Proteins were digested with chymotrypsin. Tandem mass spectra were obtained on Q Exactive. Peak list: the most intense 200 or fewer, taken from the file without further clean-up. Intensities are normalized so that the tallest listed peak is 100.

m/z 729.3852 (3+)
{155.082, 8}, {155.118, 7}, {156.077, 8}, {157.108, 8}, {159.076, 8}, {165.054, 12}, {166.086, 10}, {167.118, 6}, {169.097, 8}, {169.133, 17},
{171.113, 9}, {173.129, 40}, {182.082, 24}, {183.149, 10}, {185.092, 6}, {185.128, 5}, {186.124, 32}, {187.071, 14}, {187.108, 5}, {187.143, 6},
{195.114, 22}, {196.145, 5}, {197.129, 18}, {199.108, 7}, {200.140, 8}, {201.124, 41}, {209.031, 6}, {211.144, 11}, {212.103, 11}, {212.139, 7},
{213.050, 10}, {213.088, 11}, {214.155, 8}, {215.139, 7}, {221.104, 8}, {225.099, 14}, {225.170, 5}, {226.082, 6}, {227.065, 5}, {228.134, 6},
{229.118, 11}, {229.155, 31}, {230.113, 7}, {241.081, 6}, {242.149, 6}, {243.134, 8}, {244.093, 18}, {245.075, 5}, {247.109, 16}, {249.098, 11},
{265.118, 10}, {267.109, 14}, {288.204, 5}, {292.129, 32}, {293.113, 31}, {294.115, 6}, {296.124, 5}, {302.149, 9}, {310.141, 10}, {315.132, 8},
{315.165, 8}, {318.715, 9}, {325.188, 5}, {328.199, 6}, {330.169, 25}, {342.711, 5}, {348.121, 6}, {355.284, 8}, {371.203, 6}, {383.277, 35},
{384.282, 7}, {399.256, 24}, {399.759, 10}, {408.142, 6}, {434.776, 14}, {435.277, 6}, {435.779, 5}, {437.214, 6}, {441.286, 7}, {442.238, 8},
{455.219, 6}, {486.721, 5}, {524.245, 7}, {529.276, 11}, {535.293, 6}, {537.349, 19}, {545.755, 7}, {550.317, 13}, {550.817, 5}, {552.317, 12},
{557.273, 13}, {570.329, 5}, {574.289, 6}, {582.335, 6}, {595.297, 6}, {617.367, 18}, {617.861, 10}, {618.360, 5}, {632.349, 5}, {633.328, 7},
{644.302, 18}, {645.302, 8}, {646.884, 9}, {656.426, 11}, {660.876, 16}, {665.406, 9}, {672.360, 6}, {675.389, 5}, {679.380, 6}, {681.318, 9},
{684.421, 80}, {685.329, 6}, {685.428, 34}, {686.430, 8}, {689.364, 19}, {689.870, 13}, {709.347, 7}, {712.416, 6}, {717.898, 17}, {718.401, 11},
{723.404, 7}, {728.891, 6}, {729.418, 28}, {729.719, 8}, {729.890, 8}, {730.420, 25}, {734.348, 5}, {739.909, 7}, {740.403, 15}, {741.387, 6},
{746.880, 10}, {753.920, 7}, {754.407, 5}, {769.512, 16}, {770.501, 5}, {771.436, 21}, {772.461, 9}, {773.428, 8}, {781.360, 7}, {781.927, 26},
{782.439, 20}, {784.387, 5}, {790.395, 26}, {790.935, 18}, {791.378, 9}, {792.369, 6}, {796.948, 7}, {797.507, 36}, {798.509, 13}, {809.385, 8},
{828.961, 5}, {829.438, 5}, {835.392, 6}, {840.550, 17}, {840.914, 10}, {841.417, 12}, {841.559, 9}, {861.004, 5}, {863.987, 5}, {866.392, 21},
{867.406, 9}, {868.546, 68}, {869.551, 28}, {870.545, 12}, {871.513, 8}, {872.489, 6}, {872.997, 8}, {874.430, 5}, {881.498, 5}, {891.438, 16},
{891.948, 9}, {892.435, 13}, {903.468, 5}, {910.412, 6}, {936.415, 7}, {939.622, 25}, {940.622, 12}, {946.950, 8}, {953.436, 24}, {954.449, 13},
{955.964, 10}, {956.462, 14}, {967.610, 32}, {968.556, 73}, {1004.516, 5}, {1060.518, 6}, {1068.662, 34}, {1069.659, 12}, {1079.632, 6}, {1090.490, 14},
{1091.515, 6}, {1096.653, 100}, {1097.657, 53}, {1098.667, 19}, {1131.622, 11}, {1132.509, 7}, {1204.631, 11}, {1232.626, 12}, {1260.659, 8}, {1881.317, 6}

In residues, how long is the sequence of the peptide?
21 residues.

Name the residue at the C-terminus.
Y (tyrosine).

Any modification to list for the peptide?
No, none.

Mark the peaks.
b10 (1096.653), b6 (684.421), b8 (868.546), b10 M+1 (1097.657), b7 (797.507), b3 (383.277), b6 M+1 (685.428), a10 (1068.662), y2-H2O (292.129), b9 (967.610), y2-NH3 (293.113), b8 M+1 (869.551), b16²⁺ (781.927), a9 (939.622), y1 (182.082), y10 (953.436), b7²⁺ (399.256), b5 (537.349), b10 M+2 (1098.667), b11²⁺ (617.367), a8 (840.550), b14²⁺ (717.898), b12²⁺ (660.876), a7 (769.512), b8²⁺ (434.776), y11 (1090.490), b7 M+1 (798.509), a10 M+1 (1069.659), a9 M+1 (940.622), b14²⁺ M+1 (718.401), a6 (656.426), y2 (310.141), b7²⁺ M+1 (399.759), y8-H2O (791.378), y6 (681.318), internal-PGF (302.149), a8 M+1 (841.559), y8 (809.385), b18-H2O²⁺ M+1 (872.997), internal-ADQ (315.132), internal-KAD (315.165), b6 M+2 (686.430), a3 (355.284), b3 M+1 (384.282), y11²⁺ (545.755), y10-NH3 (936.415), internal-AVEH (437.214), internal-AGKA (328.199), b18-H2O²⁺ (872.489), y3-NH3 (408.142), b8²⁺ M+1 (435.277), b10-NH3 (1079.632), y2-NH3 M+1 (294.115), b18²⁺ (881.498), b8²⁺ M+2 (435.779), y7-H2O (734.348), b6²⁺ (342.711)

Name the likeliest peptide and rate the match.
  RLIPGFIAVEHSGGAGKADQY, 99%

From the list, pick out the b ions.
b3, b5, b6, b7, b8, b9, b10, b11, b12, b14, b16 and b18.

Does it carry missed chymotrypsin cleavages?
Missed sites: 2, after L2 and F6.

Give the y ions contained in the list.
y1, y2, y6, y8, y10 and y11.

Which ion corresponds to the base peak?
m/z 1096.653 is labelled b10, which refers to the first 10 residues (RLIPGFIAVE), charge 1+.